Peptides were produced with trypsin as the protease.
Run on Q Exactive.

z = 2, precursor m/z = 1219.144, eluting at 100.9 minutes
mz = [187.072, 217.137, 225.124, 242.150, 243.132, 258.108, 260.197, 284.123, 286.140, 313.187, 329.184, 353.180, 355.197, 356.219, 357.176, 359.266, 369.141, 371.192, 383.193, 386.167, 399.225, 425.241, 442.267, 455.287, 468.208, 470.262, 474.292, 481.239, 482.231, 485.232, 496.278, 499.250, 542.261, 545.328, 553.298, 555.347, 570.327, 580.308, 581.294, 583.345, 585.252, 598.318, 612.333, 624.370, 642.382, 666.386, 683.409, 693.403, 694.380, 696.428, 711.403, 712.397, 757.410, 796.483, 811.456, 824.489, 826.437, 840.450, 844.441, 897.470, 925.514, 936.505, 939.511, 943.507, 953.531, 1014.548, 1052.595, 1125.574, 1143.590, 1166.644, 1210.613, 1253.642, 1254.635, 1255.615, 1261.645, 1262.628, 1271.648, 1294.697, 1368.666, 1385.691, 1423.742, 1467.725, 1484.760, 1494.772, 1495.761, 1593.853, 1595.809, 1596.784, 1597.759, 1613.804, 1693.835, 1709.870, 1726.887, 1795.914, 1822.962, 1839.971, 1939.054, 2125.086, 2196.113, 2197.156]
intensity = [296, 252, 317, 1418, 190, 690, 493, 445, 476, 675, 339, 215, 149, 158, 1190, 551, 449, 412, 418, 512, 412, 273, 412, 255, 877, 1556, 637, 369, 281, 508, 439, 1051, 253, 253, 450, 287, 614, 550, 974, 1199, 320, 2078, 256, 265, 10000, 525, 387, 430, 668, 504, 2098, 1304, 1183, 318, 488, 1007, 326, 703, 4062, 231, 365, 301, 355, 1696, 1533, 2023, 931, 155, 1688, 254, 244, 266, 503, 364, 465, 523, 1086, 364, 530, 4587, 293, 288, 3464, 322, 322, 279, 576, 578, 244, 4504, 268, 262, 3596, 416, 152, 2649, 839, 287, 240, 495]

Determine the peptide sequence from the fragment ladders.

Precursor neutral mass is 2436.273 Da (m/z 1219.144, charge state 2+).

The y series is read from the C-terminus and starts from water plus a proton (19.018):
y2 260.197: +241.179 = a gap (could be K + L/I, in either order)
y3 359.266: +99.069 = V
y4 474.292: +115.026 = D
y5 545.328: +71.036 = A
y6 642.382: +97.054 = P
y7 757.410: +115.028 = D
y8 844.441: +87.031 = S
y9 943.507: +99.066 = V
y10 1014.548: +71.041 = A
y11 1143.590: +129.042 = E
y12 1271.648: +128.058 = Q
y13 1385.691: +114.043 = N
y14 1484.760: +99.069 = V
y15 1613.804: +129.044 = E
y16 1726.887: +113.083 = L/I
y17 1839.971: +113.084 = L/I
y18 1939.054: +99.083 = V
From the last y ion up to MH+: 498.23 = an unresolved gap

b series read N-terminus first; origin at a proton (1.007):
b2 242.150: +241.143 = a gap (could be L/I + Q, in either order)
b3 313.187: +71.037 = A
b? 499.250: +186.063 = a gap (could be W, or A + D, or E + G, in either order)
b? 598.318: +99.068 = V
b? 711.403: +113.085 = L/I
b? 824.489: +113.086 = L/I
b? 953.531: +129.042 = E
b? 1052.595: +99.064 = V
b? 1166.644: +114.049 = N
b? 1294.697: +128.053 = Q
b? 1423.742: +129.045 = E
b? 1494.772: +71.030 = A
b? 1593.853: +99.081 = V
b? 1795.914: +202.061 = a gap (could be A + M, or D + S, in either order)

Together the steps give {241.143}A{186.063}VLLEVNQEAVSDPADV{241.179}, with each open stretch written as its mass. Any L could be I.

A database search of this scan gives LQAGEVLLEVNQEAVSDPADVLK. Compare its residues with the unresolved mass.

LQ accounts for the 241.143 gap (calc. 241.143).
GE accounts for the 186.063 gap (calc. 186.064).
LK accounts for the 241.179 gap (calc. 241.179).
Calculated mass 2436.275 Da; observed 2436.273 Da.

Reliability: 99%
Ions assigned: internal-GE = 187.072 | b2-NH3+ = 225.124 | b2+ = 242.150 | internal-LE = 243.132 | internal-QE = 258.108 | y2+ = 260.197 | internal-DPA = 284.123 | internal-GEV = 286.140 | b3+ = 313.187 | b4-NH3+ = 353.180 | internal-LLE = 356.219 | internal-AGEV = 357.176 | y3+ = 359.266 | internal-PADV = 383.193 | internal-QAGE = 386.167 | internal-GEVL = 399.225 | internal-EVLL = 455.287 | y4+ = 474.292 | b5-H2O+ = 481.239 | internal-PADVL = 496.278 | b5+ = 499.250 | y5+ = 545.328 | a6+ = 570.327 | b6-H2O+ = 580.308 | b6-NH3+ = 581.294 | b6+ = 598.318 | y6-H2O+ = 624.370 | y6+ = 642.382 | a7+ = 683.409 | b7-NH3+ = 694.380 | b7+ = 711.403 | y7+ = 757.410 | b8+ = 824.489 | y8-H2O+ = 826.437 | y8+ = 844.441 | b9-NH3+ = 936.505 | y9+ = 943.507 | b9+ = 953.531 | y10+ = 1014.548 | b10+ = 1052.595 | y11-H2O+ = 1125.574 | y11+ = 1143.590 | b11+ = 1166.644 | y12-H2O+ = 1253.642 | y12+ = 1271.648 | b12+ = 1294.697 | y13-NH3+ = 1368.666 | y13+ = 1385.691 | b13+ = 1423.742 | y14-NH3+ = 1467.725 | y14+ = 1484.760 | b14+ = 1494.772 | b15+ = 1593.853 | y15-NH3+ = 1596.784 | y15+ = 1613.804 | y16-NH3+ = 1709.870 | y16+ = 1726.887 | b17+ = 1795.914 | y17+ = 1839.971 | y18+ = 1939.054 | y20+ = 2125.086